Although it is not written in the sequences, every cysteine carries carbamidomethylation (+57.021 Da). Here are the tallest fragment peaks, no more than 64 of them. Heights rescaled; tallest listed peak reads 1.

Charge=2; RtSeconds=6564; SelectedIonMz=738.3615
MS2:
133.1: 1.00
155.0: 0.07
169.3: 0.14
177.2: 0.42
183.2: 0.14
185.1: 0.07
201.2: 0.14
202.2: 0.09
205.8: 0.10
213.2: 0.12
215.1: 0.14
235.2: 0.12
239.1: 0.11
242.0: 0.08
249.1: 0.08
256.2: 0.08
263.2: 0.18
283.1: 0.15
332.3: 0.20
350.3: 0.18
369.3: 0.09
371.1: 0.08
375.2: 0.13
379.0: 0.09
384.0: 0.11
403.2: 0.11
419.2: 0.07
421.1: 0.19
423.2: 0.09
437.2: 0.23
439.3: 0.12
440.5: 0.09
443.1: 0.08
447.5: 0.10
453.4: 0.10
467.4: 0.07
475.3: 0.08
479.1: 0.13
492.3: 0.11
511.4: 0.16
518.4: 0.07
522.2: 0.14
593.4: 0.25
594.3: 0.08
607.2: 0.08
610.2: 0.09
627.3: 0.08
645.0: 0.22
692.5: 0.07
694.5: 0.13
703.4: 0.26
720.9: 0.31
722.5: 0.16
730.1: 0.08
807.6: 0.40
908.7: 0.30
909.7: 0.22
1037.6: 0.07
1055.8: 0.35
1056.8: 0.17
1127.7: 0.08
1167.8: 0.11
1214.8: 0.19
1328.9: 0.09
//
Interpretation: FDSAFTDVTGLFR [0.99]
Chemical formula: C68H98N16O21 | Calculated monoisotopic mass: 1474.7092 Da | Mass error: -0.5 ppm | Cleavages seen: 9 of 12 | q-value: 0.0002 | Order taken from the database: G10-R13
Matched peaks: 235.2: a2 | 263.2: b2 | 332.3: b3-H2O | 350.3: b3 | 403.2: b4-H2O | 421.1: b4 | 475.3: y4-NH3 | 492.3: y4 | 593.4: y5 | 594.3: y5 isotope | 692.5: y6 | 807.6: y7 | 908.7: y8 | 909.7: y8 isotope | 1037.6: y9-H2O | 1055.8: y9 | 1056.8: y9 isotope | 1328.9: y12

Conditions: The protein sample was treated with trypsin for digestion. Fragmentation was done with HCD. Fragment m/z values are accurate only to about 0.5.